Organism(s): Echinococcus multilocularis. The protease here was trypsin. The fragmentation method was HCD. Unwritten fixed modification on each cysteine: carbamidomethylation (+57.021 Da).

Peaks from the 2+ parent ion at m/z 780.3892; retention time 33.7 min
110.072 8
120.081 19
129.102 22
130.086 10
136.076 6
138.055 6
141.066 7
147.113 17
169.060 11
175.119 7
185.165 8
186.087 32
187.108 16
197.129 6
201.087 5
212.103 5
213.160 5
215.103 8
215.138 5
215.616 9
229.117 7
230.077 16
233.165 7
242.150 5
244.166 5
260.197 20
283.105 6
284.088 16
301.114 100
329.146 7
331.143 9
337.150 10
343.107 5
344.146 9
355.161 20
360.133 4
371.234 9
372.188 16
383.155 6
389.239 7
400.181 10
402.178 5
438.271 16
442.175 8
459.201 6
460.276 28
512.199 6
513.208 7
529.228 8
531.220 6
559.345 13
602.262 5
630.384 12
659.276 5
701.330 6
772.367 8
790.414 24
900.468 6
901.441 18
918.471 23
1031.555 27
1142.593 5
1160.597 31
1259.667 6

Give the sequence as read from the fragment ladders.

At charge 2+, a precursor m/z of 780.3892 gives a neutral mass of 1558.764 Da.

With water plus a proton (19.018) as the starting point, the y ladder from the C-terminus reads:
y1 147.113: +128.095 = K
y2 260.197: +113.084 = L/I
y3 389.239: +129.042 = E
y4 460.276: +71.037 = A
y5 559.345: +99.069 = V
y6 630.384: +71.039 = A
y7 790.414: +160.030 = C(+57.02)
y8 918.471: +128.057 = Q
y9 1031.555: +113.084 = L/I
y10 1160.597: +129.042 = E
y11 1259.667: +99.070 = V
What is left from the last y ion to MH+: 300.10 = a mass that would fit H + Y, or N + W

Starting from a proton (1.007), the b series reads from the N-terminus:
b2 186.087: +185.080 = a mass that would fit A + N, or G + Q
b3 301.114: +115.027 = D
b4 400.181: +99.067 = V
b5 529.228: +129.047 = E

Putting the steps together: {185.080}DVELQCAVAELK. This is not a full sequence. Read L as L or I.

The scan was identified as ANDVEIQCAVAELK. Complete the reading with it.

Gap 185.080 -> AN (185.080)
The peptide's calculated mass is 1558.766 Da.

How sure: 0.99
Annotation: 129.102: y1-H2O | 130.086: y1-NH3 | 147.113: y1 | 169.060: b2-NH3 | 186.087: b2 | 187.108: int(DV-CO) | 201.087: int(AE) | 215.103: int(DV) | 229.117: int(VE) | 230.077: int(ND) | 242.150: int(IQ) | 260.197: y2 | 283.105: b3-H2O | 284.088: b3-NH3 | 301.114: b3 | 329.146: int(NDV) | 331.143: int(CAV) | 344.146: int(DVE) | 360.133: int(QCA) | 372.188: a4 | 383.155: b4-NH3 | 389.239: y3 | 400.181: b4 | 402.178: int(IQC) | 459.201: int(QCAV) | 460.276: y4 | 512.199: b5-NH3 | 529.228: b5 | 531.220: int(EIQC) | 559.345: y5 | 630.384: y6 | 790.414: y7 | 900.468: y8-H2O | 901.441: y8-NH3 | 918.471: y8 | 1031.555: y9 | 1142.593: y10-H2O | 1160.597: y10 | 1259.667: y11